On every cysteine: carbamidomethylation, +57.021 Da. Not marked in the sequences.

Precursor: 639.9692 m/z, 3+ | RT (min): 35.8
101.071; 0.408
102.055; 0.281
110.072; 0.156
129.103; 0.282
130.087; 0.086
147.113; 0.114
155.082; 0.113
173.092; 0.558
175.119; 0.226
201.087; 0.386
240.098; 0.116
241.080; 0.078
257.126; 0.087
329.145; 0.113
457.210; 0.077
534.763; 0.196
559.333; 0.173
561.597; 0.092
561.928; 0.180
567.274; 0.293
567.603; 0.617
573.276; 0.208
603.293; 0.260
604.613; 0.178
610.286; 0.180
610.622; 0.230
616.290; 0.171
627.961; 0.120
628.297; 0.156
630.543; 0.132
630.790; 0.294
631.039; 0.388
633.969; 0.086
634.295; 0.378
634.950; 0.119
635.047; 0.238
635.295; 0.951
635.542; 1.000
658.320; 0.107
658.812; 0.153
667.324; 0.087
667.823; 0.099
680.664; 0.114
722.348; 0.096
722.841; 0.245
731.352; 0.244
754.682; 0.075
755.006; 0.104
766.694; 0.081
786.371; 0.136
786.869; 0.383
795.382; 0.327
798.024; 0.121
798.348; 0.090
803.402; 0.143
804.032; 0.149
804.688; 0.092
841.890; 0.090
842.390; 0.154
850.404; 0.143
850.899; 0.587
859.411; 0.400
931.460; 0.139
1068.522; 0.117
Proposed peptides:
  AEQQQQHHQEDQQKR, probability 99%
Modifications: none
Molecular formula: C76H120N30O29
Precursor error: +1.1 ppm
Share of listed intensity explained: 50%
Backbone bonds with an ion: 11 of 14
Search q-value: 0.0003
Precursor neutral mass: 1916.886 Da
Peptide ends: one end was not made by the enzyme
Order not shown by the fragments: E10-D11, Q12-K14
Fragment matches:
101.071 Q immonium
102.055 E immonium
110.072 H immonium
173.092 a2
175.119 y1
201.087 b2
257.126 int. QQ
329.145 b3
534.763 y8^2
559.333 y4
573.276 y13^3
603.293 y9^2
616.290 y14^3
633.969 p-H2O^3
634.295 p-NH3^3
658.320 y10-H2O^2
658.812 y10-NH3^2
667.324 y10^2
667.823 y10^2 M+1
722.348 y11-H2O^2
722.841 y11-NH3^2
731.352 y11^2
786.371 y6-NH3
786.869 y12-NH3^2
795.382 y12^2
803.402 y6
850.404 y13-H2O^2
850.899 y13-NH3^2
859.411 y13^2
931.460 y7
1068.522 y8

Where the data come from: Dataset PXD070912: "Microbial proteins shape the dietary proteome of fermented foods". The sample: material: tempeh; extract: SDS lysate, S-Trap tryptic peptides. Enzyme: trypsin. Which instrument and fragmentation? Orbitrap Exploris 480 and HCD.